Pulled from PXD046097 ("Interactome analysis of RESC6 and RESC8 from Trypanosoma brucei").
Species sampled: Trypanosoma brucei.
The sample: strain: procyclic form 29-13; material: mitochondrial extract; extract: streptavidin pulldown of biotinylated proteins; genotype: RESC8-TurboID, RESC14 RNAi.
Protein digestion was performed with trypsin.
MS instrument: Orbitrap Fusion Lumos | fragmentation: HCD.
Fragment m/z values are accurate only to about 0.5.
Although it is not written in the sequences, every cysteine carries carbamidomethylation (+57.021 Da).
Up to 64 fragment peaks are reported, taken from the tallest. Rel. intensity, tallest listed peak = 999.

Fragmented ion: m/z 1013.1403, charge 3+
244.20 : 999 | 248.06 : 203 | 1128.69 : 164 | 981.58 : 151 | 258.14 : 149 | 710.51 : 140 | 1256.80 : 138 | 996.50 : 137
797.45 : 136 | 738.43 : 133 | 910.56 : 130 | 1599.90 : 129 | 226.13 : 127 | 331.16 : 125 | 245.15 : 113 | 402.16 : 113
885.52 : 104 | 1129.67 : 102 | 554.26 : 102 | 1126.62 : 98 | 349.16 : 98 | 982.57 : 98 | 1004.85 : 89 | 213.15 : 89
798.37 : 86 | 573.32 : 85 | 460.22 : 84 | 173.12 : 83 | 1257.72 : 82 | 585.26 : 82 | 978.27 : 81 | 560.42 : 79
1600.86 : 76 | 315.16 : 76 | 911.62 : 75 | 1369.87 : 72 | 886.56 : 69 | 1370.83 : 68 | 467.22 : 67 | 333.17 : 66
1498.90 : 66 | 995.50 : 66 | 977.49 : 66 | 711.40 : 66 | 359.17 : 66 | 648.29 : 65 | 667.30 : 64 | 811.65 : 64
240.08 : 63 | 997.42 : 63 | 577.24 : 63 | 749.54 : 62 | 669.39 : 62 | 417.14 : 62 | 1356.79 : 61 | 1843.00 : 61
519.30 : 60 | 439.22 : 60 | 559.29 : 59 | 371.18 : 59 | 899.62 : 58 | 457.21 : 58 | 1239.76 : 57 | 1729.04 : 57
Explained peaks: 244.20: y2 +PK; 359.17: y3 +D; 460.22: y4 +T; 573.32: y5 +I; 710.51: y6 +H; 797.45: y7 +S; 910.56: y8 +L; 981.58: y9 +A; 1128.69: y10 +F; 1256.80: y11 +Q; 1369.87: y12 +L; 1498.90: y13 +E; 1599.90: y14 +T; 1843.00: y16 +DQ; 248.06: b2 +SC; 349.16: b3 +T; 996.50: b9; 226.13: y2-H2O; 1239.76: y11-NH3; 331.16: b3-H2O; 402.16: b4-H2O; 711.40: y6 isotope; 798.37: y7 isotope; 911.62: y8 isotope; 982.57: y9 isotope; 997.42: b9 isotope; 1129.67: y10 isotope; 1257.72: y11 isotope; 1370.83: y12 isotope; 1600.86: y14 isotope
Candidate: SCTAEDFNAAQDQTELQFALSHITDPK (confidence 99%)
Calculated monoisotopic mass: 3036.3771 Da | Bonds covered: 17 of 26 | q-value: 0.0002 | Source protein: Glutathione-S-transferase/glutaredoxin, putative (Tb07.28B13.560, Q57WG5) | Taxon: Trypanosoma brucei | Measured neutral mass: 3036.399 Da | Residues the ladder does not order: S1-C2, A4-A9, A10-Q11, D12-Q13, P26-K27